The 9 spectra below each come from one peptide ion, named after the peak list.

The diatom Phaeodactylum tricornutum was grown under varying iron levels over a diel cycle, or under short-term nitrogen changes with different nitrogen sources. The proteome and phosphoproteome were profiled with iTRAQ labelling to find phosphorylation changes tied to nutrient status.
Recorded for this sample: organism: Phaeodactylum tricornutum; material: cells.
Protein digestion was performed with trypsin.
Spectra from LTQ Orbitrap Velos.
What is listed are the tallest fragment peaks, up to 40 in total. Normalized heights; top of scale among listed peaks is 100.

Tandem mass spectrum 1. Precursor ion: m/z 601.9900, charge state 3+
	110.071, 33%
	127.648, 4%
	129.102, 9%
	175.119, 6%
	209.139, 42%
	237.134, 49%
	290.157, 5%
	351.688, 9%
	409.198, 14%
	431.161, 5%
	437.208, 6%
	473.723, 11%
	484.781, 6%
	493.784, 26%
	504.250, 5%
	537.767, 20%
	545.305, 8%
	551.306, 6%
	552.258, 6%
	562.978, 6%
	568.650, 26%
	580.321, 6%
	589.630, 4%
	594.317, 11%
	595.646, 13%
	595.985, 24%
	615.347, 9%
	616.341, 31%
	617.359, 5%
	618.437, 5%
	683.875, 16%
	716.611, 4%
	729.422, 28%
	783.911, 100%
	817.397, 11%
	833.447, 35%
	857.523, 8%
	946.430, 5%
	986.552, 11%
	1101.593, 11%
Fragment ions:
783.91 y13++
237.13 b2
209.14 a2
833.45 y14++
110.07 imm. H
616.34 y5
729.42 y6
493.78 y8++
595.99 precursor-NH3+++
537.77 b9++
683.88 y11++
409.20 b7++
595.65 precursor-H2O+++
1101.59 y9
986.55 y8
817.40 b7
594.32 b10++
473.72 b8++
351.69 b6++
615.35 y10++
545.31 y4
857.52 y7
551.31 y9++
175.12 y1
484.78 y8-H2O++
437.21 b4
290.16 b3-H2O
946.43 b8
Top hit: HVAEHKDEKIAEQLR as its M+1 isotope
Confidence in the match: high, 99%
Modified residues: none | Neutral mass: 1802.948 Da (M+1 peak)

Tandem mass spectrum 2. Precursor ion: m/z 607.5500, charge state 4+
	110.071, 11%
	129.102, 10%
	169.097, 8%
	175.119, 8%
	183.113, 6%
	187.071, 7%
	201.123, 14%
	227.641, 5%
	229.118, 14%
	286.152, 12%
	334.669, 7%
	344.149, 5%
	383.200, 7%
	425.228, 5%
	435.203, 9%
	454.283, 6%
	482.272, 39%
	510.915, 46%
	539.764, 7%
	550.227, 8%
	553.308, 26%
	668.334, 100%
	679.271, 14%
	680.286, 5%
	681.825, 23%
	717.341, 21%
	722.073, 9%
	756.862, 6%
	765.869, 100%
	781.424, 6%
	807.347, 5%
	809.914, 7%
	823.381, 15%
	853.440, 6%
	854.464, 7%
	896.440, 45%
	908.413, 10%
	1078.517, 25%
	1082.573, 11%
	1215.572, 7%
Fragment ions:
668.33 b6
765.87 y13++
510.92 y13+++
896.44 b8
482.27 b4
553.31 b5
1078.52 y9
681.83 y11++
717.34 y12++
823.38 y14++
201.12 int DL-CO
679.27 y5
229.12 int DL
286.15 b2
110.07 imm. H
908.41 y7
435.20 y3
169.10 int PA
175.12 y1
550.23 y4
1215.57 y10
539.76 y9++
187.07 int AD
334.67 b6++
383.20 b3
756.86 y13-H2O++
781.42 b7
Top hit: REPVADLDPAFHGLTKEDMER as its M+1 isotope
Confidence in the match: high, 99%
Modified residues: none | Neutral mass: 2426.171 Da (M+1 peak)

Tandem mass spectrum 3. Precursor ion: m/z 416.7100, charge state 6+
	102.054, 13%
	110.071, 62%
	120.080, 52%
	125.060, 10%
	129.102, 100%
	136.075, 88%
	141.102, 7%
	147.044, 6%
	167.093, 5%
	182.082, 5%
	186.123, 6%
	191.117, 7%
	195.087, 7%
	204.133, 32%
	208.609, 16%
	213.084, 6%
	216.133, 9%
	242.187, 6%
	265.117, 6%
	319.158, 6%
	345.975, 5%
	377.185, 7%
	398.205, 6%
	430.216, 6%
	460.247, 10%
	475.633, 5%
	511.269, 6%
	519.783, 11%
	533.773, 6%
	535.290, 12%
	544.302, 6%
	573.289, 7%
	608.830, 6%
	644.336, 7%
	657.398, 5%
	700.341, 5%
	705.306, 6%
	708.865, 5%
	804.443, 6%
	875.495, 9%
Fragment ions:
129.10 y1-H2O
136.08 imm. Y
110.07 imm. H
120.08 imm. F
204.13 y2
208.61 y4++
102.05 imm. E
535.29 y10++
875.50 y8
216.13 b2
195.09 int GH
644.34 y12++
398.21 y4-H2O
213.08 int PD
804.44 y7
319.16 y3
608.83 y11++
242.19 int IK
544.30 y5
186.12 y2-H2O
708.87 y13++
700.34 y13-NH3++
657.40 y6
167.09 int GH-CO
Top hit: SKYGENVHYEAFGHAFIKPDGK as its M+1 isotope
Confidence in the match: fairly high, 95%
Modified residues: none | Neutral mass: 2494.216 Da (M+1 peak)

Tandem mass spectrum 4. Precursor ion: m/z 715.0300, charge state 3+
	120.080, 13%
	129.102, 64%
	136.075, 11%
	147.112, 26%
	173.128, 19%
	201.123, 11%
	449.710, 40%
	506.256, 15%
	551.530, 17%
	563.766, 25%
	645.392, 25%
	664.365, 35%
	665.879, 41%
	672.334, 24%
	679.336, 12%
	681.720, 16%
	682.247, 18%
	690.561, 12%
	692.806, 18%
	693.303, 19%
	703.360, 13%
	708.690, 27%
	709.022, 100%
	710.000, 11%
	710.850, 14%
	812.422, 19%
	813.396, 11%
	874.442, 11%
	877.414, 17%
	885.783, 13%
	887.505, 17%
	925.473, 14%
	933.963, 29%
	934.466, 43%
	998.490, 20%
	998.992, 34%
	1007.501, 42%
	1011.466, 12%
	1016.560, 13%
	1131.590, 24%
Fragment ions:
709.02 precursor-NH3+++
129.10 y1-H2O
934.47 b15++ isotope
1007.50 y16++
449.71 b7++
998.99 y16-NH3++
933.96 b15++
708.69 precursor-H2O+++
147.11 y1
645.39 y5
563.77 b9++
1131.59 y9
998.49 b16++
693.30 b11++ isotope
812.42 y13++
692.81 b11++
887.51 y7
877.41 b14++
506.26 b8++
925.47 b15-NH3++
120.08 imm. F
1016.56 y8
813.40 b13++
Top hit: KFNEHNQLDEEIKQLEK as its M+1 isotope
Confidence in the match: high, 99%
Modified residues: none | Neutral mass: 2142.068 Da (M+1 peak)

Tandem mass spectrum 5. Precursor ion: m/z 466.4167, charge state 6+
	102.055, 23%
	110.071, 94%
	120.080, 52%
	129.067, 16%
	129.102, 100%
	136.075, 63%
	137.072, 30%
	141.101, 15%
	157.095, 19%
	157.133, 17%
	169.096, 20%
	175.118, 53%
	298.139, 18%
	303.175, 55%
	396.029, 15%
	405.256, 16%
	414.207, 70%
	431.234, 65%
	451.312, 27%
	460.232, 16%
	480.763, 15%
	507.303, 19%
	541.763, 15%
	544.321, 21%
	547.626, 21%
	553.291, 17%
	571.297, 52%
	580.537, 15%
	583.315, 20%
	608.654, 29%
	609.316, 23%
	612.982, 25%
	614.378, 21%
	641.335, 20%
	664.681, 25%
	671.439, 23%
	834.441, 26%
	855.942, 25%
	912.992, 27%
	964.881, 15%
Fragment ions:
129.10 a2
110.07 imm. H
414.21 y3-NH3
431.23 y3
136.08 imm. Y
303.18 y2
175.12 y1
608.65 b16+++
855.94 b15++
664.68 b18+++
102.06 imm. E
544.32 y4
169.10 int PA
157.10 b2
298.14 int PAE
460.23 b9++
141.10 int PA-CO
541.76 b10++
Top hit: GVGPDKDHIYLQLHHLPAEQLQQR as its M+1 isotope
Confidence in the match: fairly high, 85%
Modified residues: none | Neutral mass: 2792.457 Da (M+1 peak)

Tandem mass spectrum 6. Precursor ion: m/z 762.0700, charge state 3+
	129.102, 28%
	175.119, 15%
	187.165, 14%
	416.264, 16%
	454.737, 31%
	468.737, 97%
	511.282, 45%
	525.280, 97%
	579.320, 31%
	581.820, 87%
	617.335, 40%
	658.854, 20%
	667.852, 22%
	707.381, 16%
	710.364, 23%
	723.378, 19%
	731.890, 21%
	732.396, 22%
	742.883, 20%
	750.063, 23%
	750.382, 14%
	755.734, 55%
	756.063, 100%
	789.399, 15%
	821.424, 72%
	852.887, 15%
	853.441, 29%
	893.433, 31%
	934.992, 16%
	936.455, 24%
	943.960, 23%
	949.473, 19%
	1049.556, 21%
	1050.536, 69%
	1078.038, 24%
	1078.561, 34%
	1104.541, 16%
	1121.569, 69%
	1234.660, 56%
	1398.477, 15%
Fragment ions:
756.06 precursor-NH3+++
525.28 b9++
468.74 b8++
581.82 b10++
821.42 y6
1121.57 y9
1050.54 y8
1234.66 y10
755.73 precursor-H2O+++
617.34 b11++
579.32 y4
936.46 b8
1078.04 y18++
732.40 b13++ isotope
667.85 b12++
731.89 b13++
1049.56 b9
658.85 b12-H2O++
723.38 b13-NH3++
949.47 y7
1104.54 y9-NH3
416.26 y3
707.38 y5
175.12 y1
Top hit: KDGTHFLHILATQNQYQLR as its M+1 isotope
Confidence in the match: high, 99%
Modified residues: none | Neutral mass: 2283.188 Da (M+1 peak)

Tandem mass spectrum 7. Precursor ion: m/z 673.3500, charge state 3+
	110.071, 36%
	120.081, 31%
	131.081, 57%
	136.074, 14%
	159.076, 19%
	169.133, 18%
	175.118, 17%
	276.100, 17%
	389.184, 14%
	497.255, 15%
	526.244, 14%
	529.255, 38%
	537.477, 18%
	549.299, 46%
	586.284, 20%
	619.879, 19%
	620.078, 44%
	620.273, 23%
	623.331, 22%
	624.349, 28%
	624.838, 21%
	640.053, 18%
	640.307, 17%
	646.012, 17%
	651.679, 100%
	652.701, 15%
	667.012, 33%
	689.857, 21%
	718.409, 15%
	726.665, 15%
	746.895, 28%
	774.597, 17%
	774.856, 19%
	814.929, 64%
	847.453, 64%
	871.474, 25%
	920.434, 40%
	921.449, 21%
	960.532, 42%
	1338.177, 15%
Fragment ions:
651.68 precursor-CH4SO+++
847.45 y7
814.93 y14++
549.30 y9++
960.53 y8
920.43 b8
529.26 b9++
110.07 imm. H
667.01 precursor-H2O+++
871.47 y15++
689.86 y12++
276.10 b2
175.12 y1
718.41 y6
526.24 b4
389.18 b3
Top hit: M(ox)QIHLSGHHIEITESLR as its M+1 isotope
Confidence in the match: high, 99%
Modified residues: oxidation on M1 | Neutral mass: 2017.028 Da (M+1 peak)

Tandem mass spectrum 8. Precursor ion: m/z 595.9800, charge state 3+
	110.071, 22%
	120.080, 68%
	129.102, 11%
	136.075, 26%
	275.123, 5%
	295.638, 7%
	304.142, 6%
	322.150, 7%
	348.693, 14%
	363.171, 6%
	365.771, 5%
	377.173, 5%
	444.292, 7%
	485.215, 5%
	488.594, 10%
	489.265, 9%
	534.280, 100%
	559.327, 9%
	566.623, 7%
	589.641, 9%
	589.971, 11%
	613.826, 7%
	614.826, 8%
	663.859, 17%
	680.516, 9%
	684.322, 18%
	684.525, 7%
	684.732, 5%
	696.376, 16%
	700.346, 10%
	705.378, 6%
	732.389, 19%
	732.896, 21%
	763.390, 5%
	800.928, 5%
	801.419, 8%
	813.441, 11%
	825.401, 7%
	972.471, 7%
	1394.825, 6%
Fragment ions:
534.28 y9-H2O++
120.08 imm. F
110.07 imm. H
732.90 y13++ isotope
732.39 y13++
663.86 y12++
696.38 y6
348.69 y6++
589.97 precursor-NH3+++
813.44 b8
700.35 b7
488.59 y13+++
589.64 precursor-H2O+++
559.33 y5
972.47 y8
322.15 b3
444.29 y4
304.14 b3-H2O
800.93 y14++
275.12 int HH
Top hit: SPHHVAAIFEHDVGIR as its M+1 isotope
Confidence in the match: high, 99%
Modified residues: none | Neutral mass: 1784.918 Da (M+1 peak)

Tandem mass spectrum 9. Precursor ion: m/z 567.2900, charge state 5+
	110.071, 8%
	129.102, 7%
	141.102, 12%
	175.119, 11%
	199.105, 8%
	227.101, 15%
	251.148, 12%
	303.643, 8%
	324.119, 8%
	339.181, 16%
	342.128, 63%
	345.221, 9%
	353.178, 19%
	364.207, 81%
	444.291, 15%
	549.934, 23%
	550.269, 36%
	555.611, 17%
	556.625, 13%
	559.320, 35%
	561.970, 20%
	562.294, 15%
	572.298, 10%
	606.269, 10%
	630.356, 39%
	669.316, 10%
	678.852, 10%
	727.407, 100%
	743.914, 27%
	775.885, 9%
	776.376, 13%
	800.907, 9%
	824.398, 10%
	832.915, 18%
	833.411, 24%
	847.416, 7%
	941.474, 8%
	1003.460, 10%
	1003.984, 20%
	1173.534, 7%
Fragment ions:
727.41 y7
364.21 y7++
342.13 int PED
630.36 y6
559.32 y5
833.41 b15++ isotope
353.18 b6++
832.92 b15++
555.61 b15+++
227.10 int PE
444.29 y4
776.38 b7
251.15 b2
175.12 y1
824.40 b15-NH3++
1003.46 b18++
669.32 b18+++
775.89 b14++
345.22 y3
303.64 b5++
110.07 imm. H
324.12 int PED-H2O
199.11 int PE-CO
847.42 b8
Top hit: HLAM(ox)HVAASKPEYVNPEDVPADVVAR as its M+1 isotope
Confidence in the match: fairly high, 95%
Modified residues: oxidation on M4 | Neutral mass: 2831.414 Da (M+1 peak)